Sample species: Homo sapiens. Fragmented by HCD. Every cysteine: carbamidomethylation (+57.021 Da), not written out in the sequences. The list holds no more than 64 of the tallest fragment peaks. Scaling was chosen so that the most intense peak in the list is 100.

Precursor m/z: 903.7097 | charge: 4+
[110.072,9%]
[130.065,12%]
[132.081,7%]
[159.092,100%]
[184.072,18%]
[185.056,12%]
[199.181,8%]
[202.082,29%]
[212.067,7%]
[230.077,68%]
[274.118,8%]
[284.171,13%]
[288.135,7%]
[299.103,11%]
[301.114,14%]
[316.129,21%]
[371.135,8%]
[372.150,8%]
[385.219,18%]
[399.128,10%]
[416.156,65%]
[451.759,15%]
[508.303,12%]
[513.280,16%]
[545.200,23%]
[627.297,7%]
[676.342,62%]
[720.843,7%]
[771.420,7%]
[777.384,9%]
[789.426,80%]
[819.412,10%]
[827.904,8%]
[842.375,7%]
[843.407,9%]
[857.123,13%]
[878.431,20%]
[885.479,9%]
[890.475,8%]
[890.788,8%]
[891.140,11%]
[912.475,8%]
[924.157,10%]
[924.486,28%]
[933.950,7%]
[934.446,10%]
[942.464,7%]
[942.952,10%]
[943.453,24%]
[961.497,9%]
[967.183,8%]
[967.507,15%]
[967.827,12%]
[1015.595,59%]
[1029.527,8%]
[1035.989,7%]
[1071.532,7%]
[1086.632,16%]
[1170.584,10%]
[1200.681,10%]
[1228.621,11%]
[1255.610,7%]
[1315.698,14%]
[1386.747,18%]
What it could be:
  (ac)-VRNDWETTIENFHVVETLADNAIIIYQTHK (90%)
Modified residues: acetylation on the N-terminus
Elemental formula: C162H247N43O51
Calculated monoisotopic mass: 3610.8056 Da
Error: +1.1 ppm
Matched intensity: 68%
Bonds covered: 14 of 29
Protein: Ceramide transfer protein (CERT1, Q9Y5P4)
Precursor neutral mass: 3610.810 Da
Order not shown by the fragments: V1-W5, T8-L18, H29-K30
Peaks accounted for:
159.092 immonium W
789.426 y6
230.077 int(ND)
416.156 int(NDW)
676.342 y5
1015.595 y8
202.082 int(ND-CO)
924.486 y24+++ isotope
545.200 int(NDWE)
316.129 int(WE)
385.219 y3
1386.747 y12
1086.632 y9
513.280 y4
451.759 y7++
301.114 int(ADN)
1315.698 y11
284.171 y2
508.303 y8++
924.157 y24+++
1200.681 y10
110.072 immonium H
885.479 y7-NH3
890.475 y23+++
372.150 int(ADNA)
967.183 y25+++
288.135 int(WE-CO)
842.375 b6
771.420 y6-H2O